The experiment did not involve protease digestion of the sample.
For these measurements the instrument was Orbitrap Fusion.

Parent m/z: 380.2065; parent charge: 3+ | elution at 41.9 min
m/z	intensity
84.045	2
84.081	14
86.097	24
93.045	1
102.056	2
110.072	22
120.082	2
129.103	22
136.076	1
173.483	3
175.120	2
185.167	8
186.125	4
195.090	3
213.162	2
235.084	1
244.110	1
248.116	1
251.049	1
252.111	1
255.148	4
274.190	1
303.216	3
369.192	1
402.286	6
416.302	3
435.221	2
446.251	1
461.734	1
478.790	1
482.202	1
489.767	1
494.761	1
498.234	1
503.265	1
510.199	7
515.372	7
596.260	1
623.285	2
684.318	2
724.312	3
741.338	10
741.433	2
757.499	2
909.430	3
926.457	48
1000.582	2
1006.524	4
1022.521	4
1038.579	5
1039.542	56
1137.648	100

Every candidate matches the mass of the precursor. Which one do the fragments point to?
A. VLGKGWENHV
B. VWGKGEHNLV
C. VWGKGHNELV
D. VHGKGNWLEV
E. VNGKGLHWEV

A - VLGKGWENHV.

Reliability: 99%
Fragment assignments: 84.05 Imm-E-H2O, 84.08 Imm-K-NH3, 86.10 Imm-L/I, 102.06 Imm-E, 110.07 Imm-H, 185.17 a2+, 186.13 internal GK, 213.16 b2+, 244.11 internal GW, 252.11 internal NH, 255.15 y2+, 369.19 y3+, 435.22 y7++, 498.23 y4+, 684.32 y5+, 724.31 y6-NH3+, 741.34 y6+, 909.43 y8-NH3+, 926.46 y8+, 1022.52 y9-NH3+, 1039.54 y9+
Likely interfering peptide: HGADELLKRV (3+), giving 195.09 b2+, 274.19 y2+, 402.29 y3+, 510.20 b5+, 515.37 y4+, 623.29 b6+, 757.50 y6+, 1000.58 y9+